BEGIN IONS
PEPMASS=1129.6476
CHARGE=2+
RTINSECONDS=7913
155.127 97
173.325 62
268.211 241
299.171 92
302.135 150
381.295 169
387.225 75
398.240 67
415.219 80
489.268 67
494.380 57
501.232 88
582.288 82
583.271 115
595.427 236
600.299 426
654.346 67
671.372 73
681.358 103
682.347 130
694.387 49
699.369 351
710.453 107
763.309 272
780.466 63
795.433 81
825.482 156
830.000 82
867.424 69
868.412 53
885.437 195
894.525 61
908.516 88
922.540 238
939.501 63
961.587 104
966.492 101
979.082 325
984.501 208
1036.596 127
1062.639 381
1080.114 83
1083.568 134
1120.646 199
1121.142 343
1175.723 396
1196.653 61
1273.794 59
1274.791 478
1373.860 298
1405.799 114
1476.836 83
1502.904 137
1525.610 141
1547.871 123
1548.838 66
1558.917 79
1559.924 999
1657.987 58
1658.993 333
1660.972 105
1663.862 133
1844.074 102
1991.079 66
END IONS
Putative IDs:
- VSDLGQVGEVVITK(+8)DDTLLLK(+8) | almost certain
Elemental formula: C87[13C]12H172N20[15N]4O34; Monoisotopic mass: 2257.2752 Da; Mass error: +2.4 ppm; Intensity explained: 84%; Bond coverage: 19 of 20; Neutral mass: 2257.281 Da
Peak identities: y(14) 1559.924, y(11) 1274.791, b(6) 600.299, y(10) 1175.723, y(9) 1062.639, b(7) 699.369, parent-NH3^2 1121.142, y(15) 1658.993, y(18)^2 979.082, y(12) 1373.860, y(2) 268.211, y(17)^2 922.540, y(5) 595.427, b(10) 984.501, parent-H2O^2 1120.646, b(9) 885.437, y(3) 381.295, y(7) 825.482, b(3) 302.135, y(13) 1502.904, b(11) 1083.568, b(16) 1663.862, b(7)-NH3 682.347, y(19)^2 1036.596, b(6)-NH3 583.271, y(6) 710.453, y(8) 961.587, b(7)-H2O 681.358, y(17) 1844.074, b(10)-H2O 966.492, y(1) 155.127, internal-LGQ 299.171, y(20)^2 1080.114, b(6)-H2O 582.288, y(15)^2 830.000, b(4) 415.219, a(4) 387.225, a(7) 671.372, b(9)-H2O 867.424, internal-LGQV 398.240, b(15) 1548.838, b(19) 1991.079, b(18)^2 939.501, y(14)^2 780.466, b(12) 1196.653, y(4) 494.380, b(9)-NH3 868.412

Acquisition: Sample from Drosophila melanogaster. Experimental condition: strain: S2R+; material: cells; silac mix: Hakai knockdown (heavy) vs lacZ control knockdown (light), forward. Digestion of the proteins employed trypsin. MS2 spectra: HCD, acquired on Q Exactive Plus.